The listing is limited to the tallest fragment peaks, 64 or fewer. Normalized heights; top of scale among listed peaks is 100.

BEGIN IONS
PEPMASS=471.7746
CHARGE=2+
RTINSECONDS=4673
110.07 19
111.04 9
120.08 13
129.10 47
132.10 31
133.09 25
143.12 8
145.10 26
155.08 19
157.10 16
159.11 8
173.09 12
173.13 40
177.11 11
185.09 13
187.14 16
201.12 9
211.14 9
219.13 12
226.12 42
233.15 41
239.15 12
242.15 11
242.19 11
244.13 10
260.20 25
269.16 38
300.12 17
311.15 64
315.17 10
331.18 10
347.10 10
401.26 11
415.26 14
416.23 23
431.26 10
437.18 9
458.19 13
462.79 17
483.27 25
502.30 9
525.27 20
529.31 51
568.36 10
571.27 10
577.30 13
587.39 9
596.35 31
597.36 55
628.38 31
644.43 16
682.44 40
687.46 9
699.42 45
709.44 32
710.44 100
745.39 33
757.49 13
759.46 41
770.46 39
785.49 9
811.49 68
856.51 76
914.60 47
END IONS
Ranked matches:
* ATAAVIFLH (high)
Formula: C45H71N11O11; Backbone bonds with an ion: 6 of 8; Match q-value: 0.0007; Protein match: Acyl-protein thioesterase 1 (LYPLA1, O75608); Organism: Homo sapiens; Precursor neutral mass: 941.535 Da; Order not fixed by the main ion series: A1-T2, L8-H9
Fragment matches: 110.07 is imm H | 120.08 is imm F | 145.10 is a2 | 155.08 is b2-H2O | 173.09 is b2 | 226.12 is b3-H2O | 242.15 is internal AAV | 244.13 is b3 | 269.16 is y2 | 315.17 is b4 | 416.23 is y3 | 431.26 is internal AVIF | 529.31 is y4 | 628.38 is y5 | 699.42 is y6 | 770.46 is y7
Probable co-eluting peptide: SPDSAILKL (2+, m/z 472.28): 132.10 is y1 | 185.09 is b2 | 260.20 is y2 | 300.12 is b3 | 458.19 is b5 | 571.27 is b6 | 644.43 is y6 | 759.46 is y7 | 856.51 is y8

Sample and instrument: The sample derives from Homo sapiens. Recorded for this sample: material: primary tumor tissue (colon); clinical group: colorectal adenocarcinoma; extract: HLA class I peptides (W6/32 immunoprecipitation). No enzymatic digestion preceded the measurement of these peptides. Run on Orbitrap Ascend.